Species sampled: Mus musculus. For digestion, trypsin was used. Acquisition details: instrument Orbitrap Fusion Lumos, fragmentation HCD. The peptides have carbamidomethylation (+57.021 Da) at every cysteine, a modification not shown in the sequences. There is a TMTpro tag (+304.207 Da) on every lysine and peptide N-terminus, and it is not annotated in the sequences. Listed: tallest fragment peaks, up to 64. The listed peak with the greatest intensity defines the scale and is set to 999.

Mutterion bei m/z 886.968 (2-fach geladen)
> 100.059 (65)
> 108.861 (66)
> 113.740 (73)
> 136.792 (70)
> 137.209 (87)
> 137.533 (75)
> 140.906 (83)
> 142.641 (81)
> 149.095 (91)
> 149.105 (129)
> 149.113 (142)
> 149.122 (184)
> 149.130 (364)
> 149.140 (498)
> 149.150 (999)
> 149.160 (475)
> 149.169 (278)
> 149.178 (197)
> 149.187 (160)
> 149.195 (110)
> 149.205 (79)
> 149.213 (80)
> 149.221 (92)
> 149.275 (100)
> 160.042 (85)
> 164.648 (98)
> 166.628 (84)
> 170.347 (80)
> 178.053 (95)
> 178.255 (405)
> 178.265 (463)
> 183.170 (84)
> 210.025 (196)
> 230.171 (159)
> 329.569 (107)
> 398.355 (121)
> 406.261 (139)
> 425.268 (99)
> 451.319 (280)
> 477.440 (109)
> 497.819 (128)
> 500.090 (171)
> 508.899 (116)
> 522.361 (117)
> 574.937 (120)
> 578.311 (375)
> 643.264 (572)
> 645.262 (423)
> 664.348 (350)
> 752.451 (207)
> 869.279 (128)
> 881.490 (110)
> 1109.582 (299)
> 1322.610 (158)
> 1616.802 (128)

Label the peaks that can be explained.
y1 (451.319); y2 (522.361); y4 (752.451); y5 (881.490); y7 (1109.582); b1 (406.261); b3 (664.348); b9 (1322.610)

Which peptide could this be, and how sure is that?
TEEPMETEAK [99%]

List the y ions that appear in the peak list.
y1, y2, y4, y5 and y7.

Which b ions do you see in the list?
b1, b3 and b9.

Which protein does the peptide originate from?
Chromodomain-helicase-DNA-binding protein 4 (Chd4, Q6PDQ2), residues 1630 to 1639.